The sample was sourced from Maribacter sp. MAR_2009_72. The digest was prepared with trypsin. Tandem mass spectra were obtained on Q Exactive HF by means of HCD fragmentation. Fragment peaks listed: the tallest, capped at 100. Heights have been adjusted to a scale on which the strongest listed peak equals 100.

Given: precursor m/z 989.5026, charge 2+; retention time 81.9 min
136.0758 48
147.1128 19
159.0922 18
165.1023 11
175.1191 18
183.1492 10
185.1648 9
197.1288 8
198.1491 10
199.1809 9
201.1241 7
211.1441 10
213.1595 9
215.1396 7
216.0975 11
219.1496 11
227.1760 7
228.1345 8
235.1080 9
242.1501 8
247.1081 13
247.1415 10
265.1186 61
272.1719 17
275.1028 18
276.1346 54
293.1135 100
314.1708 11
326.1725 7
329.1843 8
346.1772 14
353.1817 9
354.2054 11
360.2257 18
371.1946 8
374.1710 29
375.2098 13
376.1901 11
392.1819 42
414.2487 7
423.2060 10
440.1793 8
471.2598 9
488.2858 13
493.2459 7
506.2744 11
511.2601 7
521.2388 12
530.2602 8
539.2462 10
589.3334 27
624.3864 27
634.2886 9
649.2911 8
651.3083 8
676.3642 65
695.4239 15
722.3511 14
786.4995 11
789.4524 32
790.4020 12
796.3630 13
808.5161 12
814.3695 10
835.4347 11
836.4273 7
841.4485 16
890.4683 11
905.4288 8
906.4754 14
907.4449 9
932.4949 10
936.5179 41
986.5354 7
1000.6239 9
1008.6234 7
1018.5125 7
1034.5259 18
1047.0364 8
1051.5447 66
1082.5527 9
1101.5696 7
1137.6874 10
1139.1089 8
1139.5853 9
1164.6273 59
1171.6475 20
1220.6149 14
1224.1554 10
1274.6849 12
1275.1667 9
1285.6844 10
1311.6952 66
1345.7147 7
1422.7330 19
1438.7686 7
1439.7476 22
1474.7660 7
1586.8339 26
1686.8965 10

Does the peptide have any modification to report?
No, nothing to report.

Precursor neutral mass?
1976.991 Da, obtained as 2 × (m/z − 1.00728).

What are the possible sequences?
EYVFQFLDFLSTQNVK, probability 99%

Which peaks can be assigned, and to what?
Y immonium: 136.0758
y1: 147.1128
int(LS): 201.1241
a2: 265.1186
b2-H2O: 275.1028
int(FQ): 276.1346
b2: 293.1135
y3: 360.2257
b3-H2O: 374.1710
int(FLD): 376.1901
b3: 392.1819
int(FQF): 423.2060
y4-NH3: 471.2598
y4: 488.2858
a4: 511.2601
b4-H2O: 521.2388
b4: 539.2462
y5: 589.3334
b5-H2O: 649.2911
y6: 676.3642
y7: 789.4524
b6-H2O: 796.3630
b6: 814.3695
y8: 936.5179
y9-NH3: 1034.5259
y9: 1051.5447
y10: 1164.6273
y11: 1311.6952
y12-NH3: 1422.7330
y12: 1439.7476
y13: 1586.8339

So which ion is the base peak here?
m/z: 293.1135 | Ion: b2 | Description: the first 2 residues (EY), charge 1+

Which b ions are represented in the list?
b2, b3, b4 and b6.

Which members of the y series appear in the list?
y1, y3, y4, y5, y6, y7, y8, y9, y10, y11, y12 and y13.

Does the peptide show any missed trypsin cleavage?
Missed sites: 0.